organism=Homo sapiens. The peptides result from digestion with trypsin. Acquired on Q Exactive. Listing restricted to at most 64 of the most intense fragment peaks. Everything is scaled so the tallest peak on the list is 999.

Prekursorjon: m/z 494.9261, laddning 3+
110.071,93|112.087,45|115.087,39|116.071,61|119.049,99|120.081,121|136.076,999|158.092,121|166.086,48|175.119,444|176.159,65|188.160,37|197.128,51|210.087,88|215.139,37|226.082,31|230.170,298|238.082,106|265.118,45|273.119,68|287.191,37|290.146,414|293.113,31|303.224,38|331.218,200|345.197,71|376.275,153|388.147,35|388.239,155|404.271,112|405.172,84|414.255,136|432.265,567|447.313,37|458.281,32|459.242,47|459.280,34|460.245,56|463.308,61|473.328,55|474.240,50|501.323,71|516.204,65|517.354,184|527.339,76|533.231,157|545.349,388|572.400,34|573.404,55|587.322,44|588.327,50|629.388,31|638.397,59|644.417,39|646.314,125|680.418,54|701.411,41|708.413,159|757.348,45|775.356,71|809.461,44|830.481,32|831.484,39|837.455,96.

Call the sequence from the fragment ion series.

Precursor: m/z 494.9261; charge: 3+; neutral mass: 1481.756 Da.

y ladder (C-terminus first), start = water + proton (19.018):
y1 175.119: +156.101 = R
y2 290.146: +115.027 = D
y3 405.172: +115.026 = D
y4 533.231: +128.059 = Q
y5 646.314: +113.083 = L/I
y6 775.356: +129.042 = E
Step from the final y ion to the whole peptide (MH+): 707.41 = a stretch of undetermined residues

b series | from N-terminus | start H+ (1.007):
b1 331.218: +330.211 = T with the terminal +229.16
b2 432.265: +101.047 = T
b3 545.349: +113.084 = L/I
b4 708.413: +163.064 = Y
b5 837.455: +129.042 = E

The peptide matched here is [TMT6plex]-TTIYEIQDDR; its mass is calculated as 1481.756 Da. These steps cannot tell L from I.

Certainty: high, 99%
Assignments:
112.09	imm. R-NH3
136.08	imm. Y
158.09	y1-NH3
175.12	y1
197.13	int. TI-H2O
215.14	int. TI
230.17	tag ion
265.12	int. YE-CO
273.12	y2-NH3
290.15	y2
293.11	int. YE
303.22	a1
331.22	b1
388.15	y3-NH3
404.27	a2
405.17	y3
414.26	b2-H2O
432.27	b2
516.20	y4-NH3
517.35	a3
527.34	b3-H2O
533.23	y4
545.35	b3
646.31	y5
680.42	a4
708.41	b4
757.35	y6-H2O
775.36	y6
809.46	a5
837.46	b5